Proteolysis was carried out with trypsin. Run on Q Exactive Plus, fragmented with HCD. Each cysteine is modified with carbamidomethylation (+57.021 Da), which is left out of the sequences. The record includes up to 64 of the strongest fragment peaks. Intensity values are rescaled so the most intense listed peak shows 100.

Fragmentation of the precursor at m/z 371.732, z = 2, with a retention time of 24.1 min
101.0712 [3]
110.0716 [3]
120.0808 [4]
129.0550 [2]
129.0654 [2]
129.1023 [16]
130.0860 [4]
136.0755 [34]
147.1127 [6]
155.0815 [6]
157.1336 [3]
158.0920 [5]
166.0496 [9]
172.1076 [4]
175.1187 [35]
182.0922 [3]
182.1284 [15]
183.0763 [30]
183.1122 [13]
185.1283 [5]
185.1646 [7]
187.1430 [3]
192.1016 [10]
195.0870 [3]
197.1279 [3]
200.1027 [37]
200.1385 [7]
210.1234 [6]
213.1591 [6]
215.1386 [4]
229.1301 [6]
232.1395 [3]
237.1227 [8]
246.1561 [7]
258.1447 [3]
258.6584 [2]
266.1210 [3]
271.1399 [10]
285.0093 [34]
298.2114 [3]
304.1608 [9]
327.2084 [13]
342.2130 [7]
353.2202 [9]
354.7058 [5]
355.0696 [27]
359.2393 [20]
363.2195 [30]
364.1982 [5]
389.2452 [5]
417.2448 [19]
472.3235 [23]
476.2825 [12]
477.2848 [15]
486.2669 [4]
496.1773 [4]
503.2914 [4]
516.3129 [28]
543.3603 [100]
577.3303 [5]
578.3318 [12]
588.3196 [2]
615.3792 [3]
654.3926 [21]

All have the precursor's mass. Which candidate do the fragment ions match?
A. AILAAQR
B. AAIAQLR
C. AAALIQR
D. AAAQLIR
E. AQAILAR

(E)
Totals of matched b and y ions: 3 for A, 2 for B, 2 for C, 1 for D and 7 for E.

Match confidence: very strong
Peaks accounted for:
101.0712 immonium Q
157.1336 internal AI-CO
158.0920 y1-NH3
172.1076 a2
175.1187 y1
182.0922 b2-H2O
183.0763 b2-NH3
185.1283 internal AI
200.1027 b2
229.1301 y2-NH3
246.1561 y2
271.1399 b3
298.2114 internal AIL
342.2130 y3-NH3
359.2393 y3
363.2195 p-NH3++
472.3235 y4
543.3603 y5
654.3926 y6-NH3